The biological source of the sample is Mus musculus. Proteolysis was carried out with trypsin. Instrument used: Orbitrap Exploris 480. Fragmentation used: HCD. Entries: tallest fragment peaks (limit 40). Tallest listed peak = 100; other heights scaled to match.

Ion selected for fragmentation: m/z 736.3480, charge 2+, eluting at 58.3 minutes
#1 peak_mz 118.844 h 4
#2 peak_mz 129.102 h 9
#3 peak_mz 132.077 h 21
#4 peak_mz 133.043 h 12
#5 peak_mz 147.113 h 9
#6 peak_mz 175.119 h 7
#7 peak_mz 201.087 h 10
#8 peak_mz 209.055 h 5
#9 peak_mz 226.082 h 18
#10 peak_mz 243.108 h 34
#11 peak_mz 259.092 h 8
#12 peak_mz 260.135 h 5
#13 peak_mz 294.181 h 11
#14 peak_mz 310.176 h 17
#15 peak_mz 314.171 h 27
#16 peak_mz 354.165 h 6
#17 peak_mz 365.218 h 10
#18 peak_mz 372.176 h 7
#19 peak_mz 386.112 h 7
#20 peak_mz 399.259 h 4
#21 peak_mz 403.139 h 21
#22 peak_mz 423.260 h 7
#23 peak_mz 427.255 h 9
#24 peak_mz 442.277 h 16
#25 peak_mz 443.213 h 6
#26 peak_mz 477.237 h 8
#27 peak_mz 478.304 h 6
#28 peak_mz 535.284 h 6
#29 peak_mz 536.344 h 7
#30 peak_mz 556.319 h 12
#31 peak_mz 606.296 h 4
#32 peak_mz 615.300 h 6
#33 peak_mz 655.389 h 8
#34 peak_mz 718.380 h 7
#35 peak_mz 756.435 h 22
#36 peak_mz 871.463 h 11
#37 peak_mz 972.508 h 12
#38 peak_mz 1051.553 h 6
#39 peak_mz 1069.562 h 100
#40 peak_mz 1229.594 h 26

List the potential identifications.
NQC[Carbamidomethyl]PTDTVNPVAR (0.99)

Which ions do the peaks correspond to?
133.04 → immonium C(cam)
175.12 → y1
226.08 → b2-NH3
243.11 → b2
386.11 → b3-NH3
403.14 → b3
442.28 → y4
535.28 → y10++
556.32 → y5
606.30 → y11-H2O++
615.30 → y11++
655.39 → y6
756.44 → y7
871.46 → y8
972.51 → y9
1051.55 → y10-H2O
1069.56 → y10
1229.59 → y11

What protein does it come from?
Growth factor receptor-bound protein 10 (Grb10, Q60760), residues 171 to 183.